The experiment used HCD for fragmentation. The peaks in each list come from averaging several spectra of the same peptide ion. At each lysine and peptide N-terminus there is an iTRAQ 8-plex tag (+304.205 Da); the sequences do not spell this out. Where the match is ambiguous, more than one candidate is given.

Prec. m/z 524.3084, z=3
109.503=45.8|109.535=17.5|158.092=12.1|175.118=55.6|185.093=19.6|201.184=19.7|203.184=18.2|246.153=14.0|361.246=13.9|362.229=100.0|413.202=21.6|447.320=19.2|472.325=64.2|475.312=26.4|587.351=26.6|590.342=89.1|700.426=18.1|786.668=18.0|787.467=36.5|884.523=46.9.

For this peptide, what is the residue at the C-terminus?
Arginine [R].

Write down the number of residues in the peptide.
The peptide is 12 residues long.

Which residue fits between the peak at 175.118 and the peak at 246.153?
Measured gap 71.035 versus residue mass 71.037: a match to alanine (A).

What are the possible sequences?
GIDPPSLDLLAR
Confidence: firm, 99%

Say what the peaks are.
| m/z | ion |
|---|---|
| 158.092 | y(1)-NH3 |
| 175.118 | y(1) |
| 185.093 | internal-PS |
| 246.153 | y(2) |
| 362.229 | b(1) |
| 413.202 | internal-PSLD |
| 447.320 | a(2) |
| 472.325 | y(4) |
| 475.312 | b(2) |
| 587.351 | y(5) |
| 590.342 | b(3) |
| 700.426 | y(6) |
| 787.467 | y(7) |
| 884.523 | y(8) |

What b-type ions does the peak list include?
b1, b2 and b3.

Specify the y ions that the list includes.
y1, y2, y4, y5, y6, y7 and y8.